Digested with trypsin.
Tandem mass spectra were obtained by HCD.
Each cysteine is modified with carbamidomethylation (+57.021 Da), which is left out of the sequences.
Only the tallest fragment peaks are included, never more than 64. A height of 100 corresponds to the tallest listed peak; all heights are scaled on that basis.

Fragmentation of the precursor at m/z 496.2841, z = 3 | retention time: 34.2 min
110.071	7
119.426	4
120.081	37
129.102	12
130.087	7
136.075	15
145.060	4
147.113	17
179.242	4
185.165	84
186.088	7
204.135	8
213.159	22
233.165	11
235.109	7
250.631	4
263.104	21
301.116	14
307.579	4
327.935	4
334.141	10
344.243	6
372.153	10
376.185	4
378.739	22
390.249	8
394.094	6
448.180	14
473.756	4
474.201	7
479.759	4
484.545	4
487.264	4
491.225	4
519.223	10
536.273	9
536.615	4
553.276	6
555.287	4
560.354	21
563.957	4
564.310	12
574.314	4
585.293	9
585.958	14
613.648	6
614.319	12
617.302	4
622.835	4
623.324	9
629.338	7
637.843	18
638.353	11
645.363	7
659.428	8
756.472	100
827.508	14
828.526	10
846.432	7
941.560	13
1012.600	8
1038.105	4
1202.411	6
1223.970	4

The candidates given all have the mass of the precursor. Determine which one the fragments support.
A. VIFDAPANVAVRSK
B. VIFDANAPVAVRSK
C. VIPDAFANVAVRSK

(B)

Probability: 0.99
Marked peaks: y1 at 147.113; y3 at 390.249; y5 at 560.354; y6 at 659.428; y7 at 756.472; y7(2+) at 378.739; y8 at 827.508; y9 at 941.560; y10 at 1012.600; y11(2+) at 564.310; y12(2+) at 637.843; b2 at 213.159; y1-18 at 129.102; y1-17 at 130.087; y12-17(2+) at 629.338; a2 at 185.165; AN internal at 186.088; FD-28 internal at 235.109; FD internal at 263.104; DAN internal at 301.116; FDA internal at 334.141; DANA internal at 372.153; IFD internal at 376.185; FDAN internal at 448.180; immonium F at 120.081